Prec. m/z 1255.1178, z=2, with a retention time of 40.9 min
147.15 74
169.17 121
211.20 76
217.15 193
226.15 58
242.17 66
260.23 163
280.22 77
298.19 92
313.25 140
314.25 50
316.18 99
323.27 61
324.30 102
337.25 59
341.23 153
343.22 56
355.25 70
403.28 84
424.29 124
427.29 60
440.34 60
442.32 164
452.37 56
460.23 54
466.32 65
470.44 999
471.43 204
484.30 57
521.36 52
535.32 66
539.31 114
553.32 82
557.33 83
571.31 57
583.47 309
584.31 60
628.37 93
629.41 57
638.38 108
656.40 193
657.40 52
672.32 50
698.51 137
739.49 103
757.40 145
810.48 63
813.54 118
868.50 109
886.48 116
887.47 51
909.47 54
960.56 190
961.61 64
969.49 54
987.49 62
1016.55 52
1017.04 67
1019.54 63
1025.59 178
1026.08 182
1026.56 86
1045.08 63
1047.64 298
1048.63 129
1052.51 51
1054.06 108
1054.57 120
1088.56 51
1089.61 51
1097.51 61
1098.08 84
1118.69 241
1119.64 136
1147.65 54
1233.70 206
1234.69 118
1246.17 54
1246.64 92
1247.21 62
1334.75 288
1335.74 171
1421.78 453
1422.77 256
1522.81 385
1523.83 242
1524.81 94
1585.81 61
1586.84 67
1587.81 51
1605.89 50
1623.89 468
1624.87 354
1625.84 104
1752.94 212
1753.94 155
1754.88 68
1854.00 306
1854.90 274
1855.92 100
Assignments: 147.15 (y1), 260.23 (y2), 470.44 (y4), 583.47 (y5), 698.51 (y6), 813.54 (y7), 960.56 (y8), 1047.64 (y9), 1118.69 (y10), 1233.70 (y11), 1334.75 (y12), 1421.78 (y13), 1522.81 (y14), 1623.89 (y15), 1752.94 (y16), 1854.00 (y17), 1025.59 (y19 2+), 1054.06 (y20 2+), 1097.51 (y21 2+), 217.15 (b2), 316.18 (b3), 403.28 (b4), 460.23 (b5), 557.33 (b6), 656.40 (b7), 757.40 (b8), 886.48 (b9), 987.49 (b10), 1088.56 (b11), 242.17 (y2-H2O), 355.25 (y3-H2O), 452.37 (y4-H2O), 1605.89 (y15-H2O), 1016.55 (y19-H2O 2+), 1045.08 (y20-H2O 2+), 298.19 (b3-H2O), 442.32 (b5-H2O), 539.31 (b6-H2O), 638.38 (b7-H2O), 739.49 (b8-H2O), 868.50 (b9-H2O), 969.49 (b10-H2O), 628.37 (a7), 1246.17 (precursor-H2O 2+), 471.43 (y4 13C), 584.31 (y5 13C), 657.40 (b7 13C), 887.47 (b9 13C), 961.61 (y8 13C), 1048.63 (y9 13C), 1119.64 (y10 13C), 1234.69 (y11 13C), 1335.74 (y12 13C), 1422.77 (y13 13C), 1523.83 (y14 13C), 1624.87 (y15 13C), 1753.94 (y16 13C), 1854.90 (y17 13C)
First choice: SEVSGPVTETTSTDASFDDLPILK
Reliability: 0.99
Modifications: none
Calculated mass: 2508.2119 Da
Protein: UbiD family decarboxylase (Nmar_0555, A9A238)
Precursor neutral mass: 2508.221 Da
Stretches of unproven order: S1-E2, P21-I22

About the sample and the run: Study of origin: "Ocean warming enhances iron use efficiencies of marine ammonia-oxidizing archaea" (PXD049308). The specimen is from Nitrosopumilus maritimus SCM1. Conditions of this sample: strain: SCM1; material: whole cells; medium: trace metal clean medium with 1 mM ammonia. The digest was prepared with trypsin. MS/MS acquired on Orbitrap Fusion. Expect fragment mass errors of up to 0.5 m/z.